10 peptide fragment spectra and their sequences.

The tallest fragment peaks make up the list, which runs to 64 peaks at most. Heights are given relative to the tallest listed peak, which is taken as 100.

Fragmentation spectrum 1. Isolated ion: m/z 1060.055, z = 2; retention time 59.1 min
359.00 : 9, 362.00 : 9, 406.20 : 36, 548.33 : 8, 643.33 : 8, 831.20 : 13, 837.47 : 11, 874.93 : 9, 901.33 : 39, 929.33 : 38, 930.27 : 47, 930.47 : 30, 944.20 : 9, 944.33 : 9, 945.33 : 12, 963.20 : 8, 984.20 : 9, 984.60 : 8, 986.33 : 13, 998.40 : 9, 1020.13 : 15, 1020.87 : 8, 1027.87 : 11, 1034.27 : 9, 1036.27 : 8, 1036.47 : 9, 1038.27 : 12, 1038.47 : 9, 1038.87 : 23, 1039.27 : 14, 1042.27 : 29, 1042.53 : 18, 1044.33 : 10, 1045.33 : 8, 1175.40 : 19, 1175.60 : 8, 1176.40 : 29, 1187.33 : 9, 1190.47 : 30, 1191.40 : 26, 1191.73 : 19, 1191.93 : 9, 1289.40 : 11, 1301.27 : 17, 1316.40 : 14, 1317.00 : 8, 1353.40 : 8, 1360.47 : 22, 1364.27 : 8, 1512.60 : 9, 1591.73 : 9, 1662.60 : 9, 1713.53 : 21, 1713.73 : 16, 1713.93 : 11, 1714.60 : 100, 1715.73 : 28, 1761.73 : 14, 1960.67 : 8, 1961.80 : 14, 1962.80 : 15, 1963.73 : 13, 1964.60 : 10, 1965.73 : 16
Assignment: (tmtpro)-TPQEAIMDGTEIAVSPR - 90%
Modifications: a TMTpro tag on the N-terminus
Species: Homo sapiens
Identified fragments: y9 at 929.33; b1 at 406.20; b8 at 1190.47; b8 13C at 1191.40; y11 at 1175.40; y16 at 1713.73; b5 at 831.20; y10 at 1044.33; y3 at 359.00; b6 at 944.33; y10 13C at 1045.33

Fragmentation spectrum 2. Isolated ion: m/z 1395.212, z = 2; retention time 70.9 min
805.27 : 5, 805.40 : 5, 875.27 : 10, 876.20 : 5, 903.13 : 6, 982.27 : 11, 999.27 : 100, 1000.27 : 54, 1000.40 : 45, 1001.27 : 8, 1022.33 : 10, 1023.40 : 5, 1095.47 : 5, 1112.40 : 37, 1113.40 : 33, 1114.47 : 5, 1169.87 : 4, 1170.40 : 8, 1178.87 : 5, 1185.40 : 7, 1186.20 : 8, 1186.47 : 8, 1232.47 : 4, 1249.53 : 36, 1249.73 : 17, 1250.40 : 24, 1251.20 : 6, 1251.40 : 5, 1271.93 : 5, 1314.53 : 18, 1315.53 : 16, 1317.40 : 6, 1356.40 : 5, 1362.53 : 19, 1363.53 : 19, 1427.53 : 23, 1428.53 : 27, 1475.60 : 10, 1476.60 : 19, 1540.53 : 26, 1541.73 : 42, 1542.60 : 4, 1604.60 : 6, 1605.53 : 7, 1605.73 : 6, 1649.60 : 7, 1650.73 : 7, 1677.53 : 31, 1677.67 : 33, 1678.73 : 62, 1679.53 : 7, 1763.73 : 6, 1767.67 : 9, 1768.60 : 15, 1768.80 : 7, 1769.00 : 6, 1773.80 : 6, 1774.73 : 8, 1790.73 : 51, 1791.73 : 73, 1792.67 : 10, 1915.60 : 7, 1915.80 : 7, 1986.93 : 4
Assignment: (tmtpro)-EQQNAFYEILHLPNLNEEQR - 99%
Modifications: a TMTpro tag on the N-terminus
Species: Staphylococcus aureus
Identified fragments: y8 at 999.27; y8 13C at 1000.27; b12 at 1790.73; y9 at 1112.40; y10 at 1249.53; b11 at 1677.67; y9 13C at 1113.40; b10 at 1540.53; b9 at 1427.53; y11 at 1362.53; y11 13C at 1363.53; b8 at 1314.53; b8 13C at 1315.53; y8-17 at 982.27; y12 at 1475.60; b6 at 1022.33; b5 at 875.27; y14 at 1767.67; b12-17 13C at 1774.73; b7 at 1185.40; y13 13C at 1605.53; a11 at 1649.60; b12-17 at 1773.80; y13 at 1604.60; b5 13C at 876.20; b6 13C at 1023.40; y9-17 at 1095.47; y10-17 at 1232.47

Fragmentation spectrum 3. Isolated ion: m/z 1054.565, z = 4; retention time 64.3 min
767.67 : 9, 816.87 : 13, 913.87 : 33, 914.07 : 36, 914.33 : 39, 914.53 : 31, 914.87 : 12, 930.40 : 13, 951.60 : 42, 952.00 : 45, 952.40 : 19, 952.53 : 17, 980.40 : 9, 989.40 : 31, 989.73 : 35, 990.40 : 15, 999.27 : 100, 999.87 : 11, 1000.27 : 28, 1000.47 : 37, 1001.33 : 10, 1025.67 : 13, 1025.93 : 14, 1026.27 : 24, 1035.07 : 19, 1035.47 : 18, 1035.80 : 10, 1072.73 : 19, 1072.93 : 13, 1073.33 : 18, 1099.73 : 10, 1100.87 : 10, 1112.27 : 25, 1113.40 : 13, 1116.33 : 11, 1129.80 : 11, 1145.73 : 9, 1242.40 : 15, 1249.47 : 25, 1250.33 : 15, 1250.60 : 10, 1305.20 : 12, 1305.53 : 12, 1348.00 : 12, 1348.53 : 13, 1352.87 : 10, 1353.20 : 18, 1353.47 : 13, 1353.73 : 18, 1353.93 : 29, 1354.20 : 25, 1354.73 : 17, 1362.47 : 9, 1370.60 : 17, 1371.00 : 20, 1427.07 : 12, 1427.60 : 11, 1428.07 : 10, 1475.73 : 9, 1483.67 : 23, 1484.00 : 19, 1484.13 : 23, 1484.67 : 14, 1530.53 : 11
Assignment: (tmtpro)-ADNK(tmtpro)FNK(tmtpro)EQQNAFYEILHLPNLNEEQR - 90%
Modifications: a TMTpro tag on the N-terminus, a TMTpro tag on K4 and a TMTpro tag on K7
Species: Staphylococcus aureus
Identified fragments: y8 at 999.27; b16^3 at 952.00; b15^3 at 914.33; b17^3 at 989.73; y10 at 1249.47; y9 at 1112.27; b17^2 at 1483.67; b15^2 at 1370.60; y10 13C at 1250.33; b8^2 at 930.40; y9 13C at 1113.40; b16^2 at 1427.07; y12 at 1475.73; y11 at 1362.47

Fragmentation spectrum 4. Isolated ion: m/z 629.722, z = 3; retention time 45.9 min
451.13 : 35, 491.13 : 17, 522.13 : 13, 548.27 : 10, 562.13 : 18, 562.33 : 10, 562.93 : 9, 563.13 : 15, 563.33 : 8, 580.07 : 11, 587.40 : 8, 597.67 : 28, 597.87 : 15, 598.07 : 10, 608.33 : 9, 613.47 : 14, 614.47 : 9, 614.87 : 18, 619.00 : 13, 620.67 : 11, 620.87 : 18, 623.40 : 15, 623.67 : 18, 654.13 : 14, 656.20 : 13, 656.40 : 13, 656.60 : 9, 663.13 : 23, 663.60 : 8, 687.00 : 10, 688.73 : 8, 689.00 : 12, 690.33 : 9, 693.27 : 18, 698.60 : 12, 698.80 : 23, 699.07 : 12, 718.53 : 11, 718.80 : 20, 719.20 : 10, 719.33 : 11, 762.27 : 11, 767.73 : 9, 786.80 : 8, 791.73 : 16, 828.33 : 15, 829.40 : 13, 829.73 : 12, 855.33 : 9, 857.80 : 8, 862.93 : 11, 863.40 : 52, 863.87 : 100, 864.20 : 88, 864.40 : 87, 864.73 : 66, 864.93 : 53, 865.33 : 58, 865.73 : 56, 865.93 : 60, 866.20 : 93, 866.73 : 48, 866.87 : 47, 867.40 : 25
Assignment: (tmtpro)-WAAEK(tmtpro)LEK(tmtpro) - 90%
Modifications: a TMTpro tag on the N-terminus, a TMTpro tag on K5 and a TMTpro tag on K8
Species: Homo sapiens
Identified fragments: y1 at 451.13; b5^2 at 597.67; y7^2 at 698.80; b7^2 at 718.80; b2 or y2-18 at 562.13; y3 at 693.27; b1 at 491.13; b4 at 762.27; y2 at 580.07

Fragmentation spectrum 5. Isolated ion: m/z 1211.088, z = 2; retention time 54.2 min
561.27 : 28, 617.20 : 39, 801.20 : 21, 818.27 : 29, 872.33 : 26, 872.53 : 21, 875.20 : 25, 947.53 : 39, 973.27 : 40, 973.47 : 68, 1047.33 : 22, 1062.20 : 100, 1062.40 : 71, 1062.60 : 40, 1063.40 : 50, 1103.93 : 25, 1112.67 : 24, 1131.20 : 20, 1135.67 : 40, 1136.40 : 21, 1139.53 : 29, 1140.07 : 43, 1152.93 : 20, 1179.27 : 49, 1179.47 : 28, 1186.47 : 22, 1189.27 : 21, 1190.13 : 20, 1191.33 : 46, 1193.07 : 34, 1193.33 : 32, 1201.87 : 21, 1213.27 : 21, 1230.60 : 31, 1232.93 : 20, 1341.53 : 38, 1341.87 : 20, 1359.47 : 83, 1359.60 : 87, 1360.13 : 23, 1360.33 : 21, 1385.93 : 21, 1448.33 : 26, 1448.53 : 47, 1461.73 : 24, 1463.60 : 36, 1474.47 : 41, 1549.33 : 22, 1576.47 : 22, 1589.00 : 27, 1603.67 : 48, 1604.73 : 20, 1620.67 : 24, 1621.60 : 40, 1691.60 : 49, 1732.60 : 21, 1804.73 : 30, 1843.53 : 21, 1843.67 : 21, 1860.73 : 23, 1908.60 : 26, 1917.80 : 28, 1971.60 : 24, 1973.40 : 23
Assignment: (tmtpro)-QQQEEDEQETAALLEEAR - 99%
Modifications: a TMTpro tag on the N-terminus
Species: Homo sapiens
Identified fragments: b6 at 1062.20; y12 at 1359.60; y9 at 973.47; b12 at 1691.60; y14 at 1603.67; b9 at 1448.53; b7 at 1191.33; y13 at 1474.47; y5 at 617.20; b5 at 947.53; y11 at 1230.60; b13 at 1804.73; b4 at 818.27; b2 at 561.27; b14 at 1917.80; y8 at 872.33; b11 at 1620.67; y16 at 1860.73; y16-17 at 1843.67; y7 or b4-17 at 801.20; y15 at 1732.60; p-18^2 at 1201.87; y14 13C at 1604.73

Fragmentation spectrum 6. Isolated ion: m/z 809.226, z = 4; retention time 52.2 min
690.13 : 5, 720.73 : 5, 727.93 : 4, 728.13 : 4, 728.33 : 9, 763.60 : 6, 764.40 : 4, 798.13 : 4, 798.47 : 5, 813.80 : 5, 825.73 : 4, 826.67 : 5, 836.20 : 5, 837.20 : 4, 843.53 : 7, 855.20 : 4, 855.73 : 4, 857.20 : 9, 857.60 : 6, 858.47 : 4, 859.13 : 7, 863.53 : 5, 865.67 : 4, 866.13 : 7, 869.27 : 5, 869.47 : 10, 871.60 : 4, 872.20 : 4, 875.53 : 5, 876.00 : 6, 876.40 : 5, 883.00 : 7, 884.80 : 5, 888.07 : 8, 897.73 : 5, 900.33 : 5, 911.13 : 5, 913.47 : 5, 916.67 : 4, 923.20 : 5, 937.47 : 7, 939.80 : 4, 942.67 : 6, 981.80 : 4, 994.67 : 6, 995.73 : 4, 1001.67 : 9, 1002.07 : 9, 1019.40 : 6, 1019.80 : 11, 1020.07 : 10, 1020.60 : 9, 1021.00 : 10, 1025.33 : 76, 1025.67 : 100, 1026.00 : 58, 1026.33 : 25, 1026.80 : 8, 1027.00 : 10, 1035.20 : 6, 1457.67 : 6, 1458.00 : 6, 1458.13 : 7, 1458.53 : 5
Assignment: (tmtpro)-GVTQFGNK(tmtpro)YIQQTK(tmtpro)PLTLER - 90%
Modifications: a TMTpro tag on the N-terminus, a TMTpro tag on K8 and a TMTpro tag on K14
Species: Homo sapiens
Identified fragments: y6 at 728.33; b10^2 at 859.13

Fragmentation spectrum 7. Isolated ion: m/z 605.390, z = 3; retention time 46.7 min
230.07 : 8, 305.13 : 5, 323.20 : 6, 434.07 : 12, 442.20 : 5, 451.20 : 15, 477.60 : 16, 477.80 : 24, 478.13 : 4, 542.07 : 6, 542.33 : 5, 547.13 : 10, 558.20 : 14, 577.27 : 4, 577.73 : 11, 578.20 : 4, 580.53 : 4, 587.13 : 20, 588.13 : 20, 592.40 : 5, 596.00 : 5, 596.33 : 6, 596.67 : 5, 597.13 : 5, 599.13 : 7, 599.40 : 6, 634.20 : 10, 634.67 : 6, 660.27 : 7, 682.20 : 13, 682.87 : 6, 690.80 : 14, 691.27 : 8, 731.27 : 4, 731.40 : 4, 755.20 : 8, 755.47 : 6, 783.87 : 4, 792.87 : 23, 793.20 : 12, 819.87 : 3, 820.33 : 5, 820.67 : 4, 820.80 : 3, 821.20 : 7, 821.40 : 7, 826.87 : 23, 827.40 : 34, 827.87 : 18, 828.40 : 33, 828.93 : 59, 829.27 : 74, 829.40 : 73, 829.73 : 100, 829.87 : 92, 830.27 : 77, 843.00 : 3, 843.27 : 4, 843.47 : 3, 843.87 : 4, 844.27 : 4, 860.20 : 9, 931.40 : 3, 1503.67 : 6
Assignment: (tmtpro)-EILAEAK(tmtpro)K(tmtpro) - 90%
Modifications: a TMTpro tag on the N-terminus, a TMTpro tag on K7 and a TMTpro tag on K8
Species: Staphylococcus aureus
Identified fragments: y3^2 at 477.80; y1 at 451.20; y7^2 at 690.80; b1 at 434.07; y5^2 at 577.73; b2 at 547.13; y6^2 at 634.20; b5 at 860.20; b3 at 660.27; p-18^3 at 599.40; y4^2 at 542.07; y2^2 at 442.20; b4 at 731.27; b6 at 931.40

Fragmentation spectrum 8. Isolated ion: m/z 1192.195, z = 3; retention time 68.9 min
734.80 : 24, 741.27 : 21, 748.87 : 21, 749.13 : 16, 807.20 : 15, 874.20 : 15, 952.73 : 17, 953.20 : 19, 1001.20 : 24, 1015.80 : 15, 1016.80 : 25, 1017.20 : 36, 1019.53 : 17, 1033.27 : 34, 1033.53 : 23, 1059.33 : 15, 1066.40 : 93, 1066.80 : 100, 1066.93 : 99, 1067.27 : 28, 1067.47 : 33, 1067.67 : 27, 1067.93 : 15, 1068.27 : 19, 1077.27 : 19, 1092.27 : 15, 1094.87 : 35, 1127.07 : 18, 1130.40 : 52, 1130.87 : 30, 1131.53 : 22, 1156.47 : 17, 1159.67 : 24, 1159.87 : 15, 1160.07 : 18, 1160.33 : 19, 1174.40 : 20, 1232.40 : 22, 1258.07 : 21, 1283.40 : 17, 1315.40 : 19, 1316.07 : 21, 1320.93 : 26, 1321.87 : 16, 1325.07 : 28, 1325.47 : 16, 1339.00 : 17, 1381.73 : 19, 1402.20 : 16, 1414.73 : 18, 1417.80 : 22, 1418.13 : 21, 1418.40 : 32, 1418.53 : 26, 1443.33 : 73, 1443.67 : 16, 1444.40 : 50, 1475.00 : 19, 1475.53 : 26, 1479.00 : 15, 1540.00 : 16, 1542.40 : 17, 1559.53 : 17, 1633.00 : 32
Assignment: (tmtpro)-EDMAALEK(tmtpro)DYEEVGADSADGEDEGEEY - 90%
Modifications: a TMTpro tag on the N-terminus and a TMTpro tag on K8
Species: Homo sapiens
Identified fragments: b13^2 at 1066.80; y14 at 1443.33; b15^2 at 1130.40; b12^2 at 1017.20; b14^2 at 1094.87; b25^2 at 1633.00; y21^2 at 1320.93; b22^2 at 1475.53; b21^2 at 1417.80; y6 at 741.27; y12 at 1315.40; b11^2 at 952.73; y15 at 1542.40; b8^2 at 749.13; b23^2 at 1540.00

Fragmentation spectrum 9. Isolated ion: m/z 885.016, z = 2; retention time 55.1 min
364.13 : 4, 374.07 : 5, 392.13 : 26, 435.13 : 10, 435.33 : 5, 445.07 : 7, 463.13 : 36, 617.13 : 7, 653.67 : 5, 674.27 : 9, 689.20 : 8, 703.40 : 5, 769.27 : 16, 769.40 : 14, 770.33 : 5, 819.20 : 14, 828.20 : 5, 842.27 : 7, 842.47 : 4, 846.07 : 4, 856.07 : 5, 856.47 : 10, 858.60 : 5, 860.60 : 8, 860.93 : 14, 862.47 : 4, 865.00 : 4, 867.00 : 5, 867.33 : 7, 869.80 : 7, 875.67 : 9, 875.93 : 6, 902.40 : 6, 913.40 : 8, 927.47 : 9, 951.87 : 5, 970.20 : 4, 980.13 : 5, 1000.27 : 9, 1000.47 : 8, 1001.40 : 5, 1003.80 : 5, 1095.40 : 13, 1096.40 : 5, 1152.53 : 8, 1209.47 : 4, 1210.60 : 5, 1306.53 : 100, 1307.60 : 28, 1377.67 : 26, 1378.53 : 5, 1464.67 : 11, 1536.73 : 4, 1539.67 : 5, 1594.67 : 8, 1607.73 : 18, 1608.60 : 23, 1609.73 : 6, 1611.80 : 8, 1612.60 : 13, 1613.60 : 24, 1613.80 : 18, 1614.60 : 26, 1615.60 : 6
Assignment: (tmtpro)-SAPGGPAASPSALLLR - 99%
Modifications: a TMTpro tag on the N-terminus
Species: Homo sapiens
Identified fragments: y14 at 1306.53; b2 at 463.13; y14 13C at 1307.60; b1 at 392.13; y15 at 1377.67; y7 at 769.27; y11 at 1095.40; a2 at 435.13; y8 at 856.47; b5 at 674.27; b9 at 1000.27; p-18^2 at 875.67; y9 at 927.47; b15 at 1594.67; b8 at 913.40; y15^2 at 689.20; y12 at 1152.53; b2-18 at 445.07; b4 at 617.13; b7 at 842.27; y15 13C at 1378.53; y11 13C at 1096.40; y14^2 at 653.67; a1 at 364.13; y13 at 1209.47

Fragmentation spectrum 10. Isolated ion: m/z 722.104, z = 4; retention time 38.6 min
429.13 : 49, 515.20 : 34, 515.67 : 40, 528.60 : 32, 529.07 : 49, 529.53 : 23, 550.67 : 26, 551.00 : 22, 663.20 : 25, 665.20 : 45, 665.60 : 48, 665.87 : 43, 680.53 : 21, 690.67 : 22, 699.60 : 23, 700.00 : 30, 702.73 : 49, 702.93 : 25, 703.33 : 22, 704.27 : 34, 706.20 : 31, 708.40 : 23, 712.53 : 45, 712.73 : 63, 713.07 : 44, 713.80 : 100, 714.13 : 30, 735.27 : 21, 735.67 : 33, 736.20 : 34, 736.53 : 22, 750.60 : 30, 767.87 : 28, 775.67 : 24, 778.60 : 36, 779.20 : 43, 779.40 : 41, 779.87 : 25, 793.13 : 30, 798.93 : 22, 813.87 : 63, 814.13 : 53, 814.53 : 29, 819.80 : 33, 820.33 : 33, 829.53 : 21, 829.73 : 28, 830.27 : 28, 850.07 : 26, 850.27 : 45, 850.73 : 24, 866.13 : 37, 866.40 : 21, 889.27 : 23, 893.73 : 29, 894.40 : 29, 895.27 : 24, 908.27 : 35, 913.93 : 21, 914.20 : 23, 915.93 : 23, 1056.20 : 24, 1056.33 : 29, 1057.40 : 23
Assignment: (tmtpro)-QQAAYYAQTSPQGMPQHPPAPQGQ - 90%
Modifications: a TMTpro tag on the N-terminus
Species: Homo sapiens
Identified fragments: y4 at 429.13; b13^2 at 850.27; y15^2 at 779.20; y14^2 at 735.67; y10 at 1056.33; y17^2 at 893.73; y16^2 at 829.73; y10 13C at 1057.40; b4 at 703.33; b5 at 866.40

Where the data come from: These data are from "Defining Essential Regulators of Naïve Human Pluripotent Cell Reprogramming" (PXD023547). Source organism: Homo sapiens. The study identifies regulators of human primed-to-naïve pluripotent stem cell reprogramming using a genome-wide CRISPR screen. The mass spectrometry part uses qPLEX-RIME to compare chromatin-bound interactors of the PRC1.3 subunit PCGF3 in primed cells, primed cells after 48 hours in 5i/L/A reprogramming medium, naïve cells and primed cells lacking PCGF3/5, multiplexed with TMT 16-plex. Experimental condition: material: pluripotent stem cell chromatin; extract: anti-PCGF3+5 chromatin immunoprecipitation (RIME). Protease for the digest: trypsin. Setup: Orbitrap Fusion Lumos, CID. Fragments were measured at unit resolution, so match them within 0.5 m/z.